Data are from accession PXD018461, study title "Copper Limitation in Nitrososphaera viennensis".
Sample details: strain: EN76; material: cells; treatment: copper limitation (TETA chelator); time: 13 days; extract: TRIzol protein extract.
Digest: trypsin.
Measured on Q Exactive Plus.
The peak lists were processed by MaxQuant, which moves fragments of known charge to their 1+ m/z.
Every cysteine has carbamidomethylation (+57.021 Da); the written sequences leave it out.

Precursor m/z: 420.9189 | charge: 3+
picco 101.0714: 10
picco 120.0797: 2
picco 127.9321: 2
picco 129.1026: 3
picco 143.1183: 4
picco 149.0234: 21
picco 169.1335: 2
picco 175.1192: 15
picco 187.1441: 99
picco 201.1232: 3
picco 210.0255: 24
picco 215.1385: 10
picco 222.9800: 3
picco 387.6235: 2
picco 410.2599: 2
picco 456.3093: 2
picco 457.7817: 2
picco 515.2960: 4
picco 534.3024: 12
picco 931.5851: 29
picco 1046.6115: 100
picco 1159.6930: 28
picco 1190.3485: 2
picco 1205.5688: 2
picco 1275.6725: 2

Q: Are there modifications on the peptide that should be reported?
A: No, none to report.

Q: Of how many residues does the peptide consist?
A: A total of 10 residues.

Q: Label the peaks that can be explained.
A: y1 +R = 175.1192, y4 +PVY = 534.3024, y7 +LKR = 931.5851, y8 +D = 1046.6115, y9 +L = 1159.6930, b2 +TL = 215.1385, y7-NH3^2 = 457.7817, y8-NH3^2 = 515.2960, a2 = 187.1441

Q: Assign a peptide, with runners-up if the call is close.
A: TLDLKRPVYR
Est. probability: 99%

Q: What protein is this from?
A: Methionine adenosyltransferase (metK, A0A060HM19), residues 344 to 353.

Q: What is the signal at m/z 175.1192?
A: m/z 175.1192 = y1; the last residue (R), charge 1+.

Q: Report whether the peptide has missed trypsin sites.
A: 1, on the C-terminal side of K5.

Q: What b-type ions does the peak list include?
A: b2.